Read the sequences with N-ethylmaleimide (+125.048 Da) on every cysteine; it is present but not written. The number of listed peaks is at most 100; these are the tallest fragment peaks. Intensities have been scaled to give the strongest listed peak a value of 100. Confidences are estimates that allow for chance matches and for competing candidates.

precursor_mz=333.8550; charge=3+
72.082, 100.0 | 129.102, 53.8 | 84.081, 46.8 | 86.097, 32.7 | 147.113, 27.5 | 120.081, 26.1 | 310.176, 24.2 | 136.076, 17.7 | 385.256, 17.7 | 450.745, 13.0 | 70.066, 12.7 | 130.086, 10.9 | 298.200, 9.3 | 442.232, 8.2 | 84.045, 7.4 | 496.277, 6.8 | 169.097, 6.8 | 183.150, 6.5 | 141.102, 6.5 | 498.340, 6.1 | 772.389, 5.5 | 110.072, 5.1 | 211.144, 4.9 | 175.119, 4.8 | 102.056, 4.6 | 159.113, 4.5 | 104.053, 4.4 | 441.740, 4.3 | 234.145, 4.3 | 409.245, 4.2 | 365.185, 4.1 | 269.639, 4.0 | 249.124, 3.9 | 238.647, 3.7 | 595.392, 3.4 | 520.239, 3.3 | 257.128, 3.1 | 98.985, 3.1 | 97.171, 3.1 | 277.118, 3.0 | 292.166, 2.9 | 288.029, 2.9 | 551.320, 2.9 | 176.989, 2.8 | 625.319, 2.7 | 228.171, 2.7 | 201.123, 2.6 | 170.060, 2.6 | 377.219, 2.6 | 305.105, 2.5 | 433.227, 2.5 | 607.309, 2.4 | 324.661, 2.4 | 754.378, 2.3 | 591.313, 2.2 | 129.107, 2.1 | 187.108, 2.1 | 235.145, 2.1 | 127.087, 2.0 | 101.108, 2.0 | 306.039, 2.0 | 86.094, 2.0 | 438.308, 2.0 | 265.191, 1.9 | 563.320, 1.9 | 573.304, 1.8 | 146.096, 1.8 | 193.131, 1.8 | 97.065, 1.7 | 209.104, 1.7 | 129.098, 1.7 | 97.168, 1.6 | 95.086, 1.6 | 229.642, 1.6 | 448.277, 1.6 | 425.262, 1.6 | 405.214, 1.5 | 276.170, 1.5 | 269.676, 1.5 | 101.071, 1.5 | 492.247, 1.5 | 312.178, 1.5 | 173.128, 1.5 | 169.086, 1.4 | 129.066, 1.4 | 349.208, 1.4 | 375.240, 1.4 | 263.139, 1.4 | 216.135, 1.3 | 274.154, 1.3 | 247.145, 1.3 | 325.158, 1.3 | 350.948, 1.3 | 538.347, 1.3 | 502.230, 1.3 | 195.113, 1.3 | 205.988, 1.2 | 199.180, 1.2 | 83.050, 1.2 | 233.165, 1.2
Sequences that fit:
1) VKFESVYK [99%]
Modified residues: none | Molecular formula: C48H74N10O13 | Calculated mass: 998.5437 Da | Precursor mass error: -0.5 ppm | Intensity explained: 66% | Backbone bonds with an ion: 7 of 7 | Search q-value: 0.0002 | Protein match: 60S ribosomal protein L27 (RpL27, Q9VBN5) | Species: Drosophila melanogaster | Observed mass: 998.543 Da | Stretches of unproven order: none
Peaks accounted for:
| m/z | ion |
|---|---|
| 72.082 | immonium V |
| 84.045 | immonium E-H2O |
| 84.081 | immonium K-NH3 |
| 101.108 | immonium K |
| 102.056 | immonium E |
| 120.081 | immonium F |
| 129.102 | y1-H2O |
| 130.086 | y1-NH3 |
| 136.076 | immonium Y |
| 147.113 | y1 |
| 159.113 | internal-SV-CO |
| 169.097 | internal-SV-H2O |
| 187.108 | internal-SV |
| 211.144 | b2-NH3 |
| 228.171 | b2 |
| 235.145 | internal-VY-CO |
| 249.124 | internal-FE-CO |
| 263.139 | internal-VY |
| 276.170 | internal-KF |
| 277.118 | internal-FE |
| 292.166 | y2-H2O |
| 310.176 | y2 |
| 375.240 | b3 |
| 405.214 | internal-KFE |
| 409.245 | y3 |
| 441.740 | y7-H2O 2+ |
| 442.232 | y7-NH3 2+ |
| 450.745 | y7 2+ |
| 492.247 | internal-KFES |
| 496.277 | y4 |
| 563.320 | a5 |
| 573.304 | b5-H2O |
| 591.313 | b5 |
| 607.309 | y5-H2O |
| 625.319 | y5 |
| 754.378 | y6-H2O |
| 772.389 | y6 |

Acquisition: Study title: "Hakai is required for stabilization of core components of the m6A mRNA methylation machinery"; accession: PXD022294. Sample origin: Drosophila melanogaster. The sample: strain: S2R+; material: cells; genotype: control knockdown (lacZ dsRNA). The proteins were cleaved with trypsin. Measured on Q Exactive Plus (HCD).